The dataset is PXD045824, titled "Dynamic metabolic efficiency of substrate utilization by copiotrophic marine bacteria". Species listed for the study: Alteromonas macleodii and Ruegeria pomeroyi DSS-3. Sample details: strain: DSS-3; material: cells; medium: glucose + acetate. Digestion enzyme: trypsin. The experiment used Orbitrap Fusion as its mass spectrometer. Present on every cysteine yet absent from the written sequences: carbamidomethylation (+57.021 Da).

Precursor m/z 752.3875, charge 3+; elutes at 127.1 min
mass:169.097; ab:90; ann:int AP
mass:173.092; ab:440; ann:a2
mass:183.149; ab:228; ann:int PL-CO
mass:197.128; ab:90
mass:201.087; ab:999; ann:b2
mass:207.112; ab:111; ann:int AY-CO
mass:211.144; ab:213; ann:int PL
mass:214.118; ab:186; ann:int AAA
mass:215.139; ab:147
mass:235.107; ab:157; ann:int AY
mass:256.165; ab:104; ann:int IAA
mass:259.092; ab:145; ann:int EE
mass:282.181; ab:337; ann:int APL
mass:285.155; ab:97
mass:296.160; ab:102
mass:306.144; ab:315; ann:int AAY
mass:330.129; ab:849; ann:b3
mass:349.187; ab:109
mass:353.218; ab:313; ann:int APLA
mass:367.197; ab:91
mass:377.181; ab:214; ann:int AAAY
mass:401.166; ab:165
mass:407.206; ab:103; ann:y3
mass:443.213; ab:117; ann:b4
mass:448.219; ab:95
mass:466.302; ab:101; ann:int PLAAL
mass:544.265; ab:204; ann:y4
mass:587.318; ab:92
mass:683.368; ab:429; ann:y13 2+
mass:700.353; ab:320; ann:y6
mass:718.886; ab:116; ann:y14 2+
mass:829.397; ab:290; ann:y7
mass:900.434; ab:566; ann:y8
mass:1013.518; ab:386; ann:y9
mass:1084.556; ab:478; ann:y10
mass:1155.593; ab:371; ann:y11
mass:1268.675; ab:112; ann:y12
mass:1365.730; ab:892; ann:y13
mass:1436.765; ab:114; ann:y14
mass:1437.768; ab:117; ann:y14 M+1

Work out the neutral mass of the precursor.
Computed: 2254.141 Da. Method: (m/z − 1.00728) × 3.

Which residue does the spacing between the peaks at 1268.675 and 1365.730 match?
The gap is 97.055, which matches proline (P), residue mass 97.053.

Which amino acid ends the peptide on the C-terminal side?
Arginine (R)

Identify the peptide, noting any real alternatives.
AEEIAAAYAPLAALAEGVHMTR
Match confidence: 99%

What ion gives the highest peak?
m/z 201.087 is b2: the first 2 residues (AE), charge 1+.

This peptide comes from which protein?
Probable cytosol aminopeptidase (pepA, Q5LQN5, Ruegeria pomeroyi), residues 160 to 181.

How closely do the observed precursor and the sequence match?
Compared with the calculated m/z (752.3878), the error amounts to -0.4 ppm.

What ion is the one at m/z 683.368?
Ion: y13 2+. m/z: 683.368. Corresponds to the last 13 residues (PLAALAEGVHMTR), charge 2+.